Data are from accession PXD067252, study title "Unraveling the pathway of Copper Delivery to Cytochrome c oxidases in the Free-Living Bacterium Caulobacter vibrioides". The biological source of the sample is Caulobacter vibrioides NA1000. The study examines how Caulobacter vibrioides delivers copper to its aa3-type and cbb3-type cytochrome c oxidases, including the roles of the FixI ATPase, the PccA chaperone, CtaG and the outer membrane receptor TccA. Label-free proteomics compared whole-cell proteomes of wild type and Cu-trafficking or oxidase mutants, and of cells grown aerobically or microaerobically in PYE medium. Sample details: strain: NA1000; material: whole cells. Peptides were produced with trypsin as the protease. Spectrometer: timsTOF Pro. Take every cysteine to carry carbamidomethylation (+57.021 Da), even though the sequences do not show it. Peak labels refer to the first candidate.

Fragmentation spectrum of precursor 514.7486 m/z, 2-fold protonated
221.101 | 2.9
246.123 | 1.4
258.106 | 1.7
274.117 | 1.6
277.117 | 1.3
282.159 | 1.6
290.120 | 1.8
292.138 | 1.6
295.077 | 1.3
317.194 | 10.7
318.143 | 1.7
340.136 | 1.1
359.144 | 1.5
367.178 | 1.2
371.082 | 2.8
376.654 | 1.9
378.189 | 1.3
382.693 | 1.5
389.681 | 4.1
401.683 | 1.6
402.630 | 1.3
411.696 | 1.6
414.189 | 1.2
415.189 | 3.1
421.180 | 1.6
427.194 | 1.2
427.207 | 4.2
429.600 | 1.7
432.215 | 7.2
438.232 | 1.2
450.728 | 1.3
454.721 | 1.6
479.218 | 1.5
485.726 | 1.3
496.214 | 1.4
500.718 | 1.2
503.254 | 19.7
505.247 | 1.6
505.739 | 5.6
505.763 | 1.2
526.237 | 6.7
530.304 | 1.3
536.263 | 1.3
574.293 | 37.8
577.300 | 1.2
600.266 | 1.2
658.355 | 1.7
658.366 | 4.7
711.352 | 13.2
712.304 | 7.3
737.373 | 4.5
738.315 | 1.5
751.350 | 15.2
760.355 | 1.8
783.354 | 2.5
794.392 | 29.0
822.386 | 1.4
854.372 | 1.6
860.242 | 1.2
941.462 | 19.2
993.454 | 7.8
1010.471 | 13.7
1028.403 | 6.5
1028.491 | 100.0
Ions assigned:
317.194,y3 +AAR
432.215,y4 +D
503.254,y5 +A
574.293,y6 +A
711.352,y7 +H
794.392,y8 +T(-18.01)
941.462,y9 +F
318.143,b3 +SFT(-18.01)
526.237,b5 +HA
712.304,b7 +AD
783.354,b8 +A
854.372,b9 +A
415.189,y4-NH3
505.739,precursor-H2O++
1028.491,precursor
221.101,internal-T(-18.01)H
258.106,internal-AAD
292.138,internal-T(-18.01)HA
Best candidate: SFT(-18.01)HAADAAR [highly likely, 90%]
Chemical formula: C44H65N15O14
Precursor error: -0.9 ppm
Explained intensity: 70%
Bonds covered: 9 of 9
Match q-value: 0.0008
Protein match: DUF883 domain-containing protein (CCNA_03674, A0A0H3CC69)
Protein's organism: Caulobacter vibrioides
Observed mass: 1027.483 Da
Order not fixed by the main ion series: none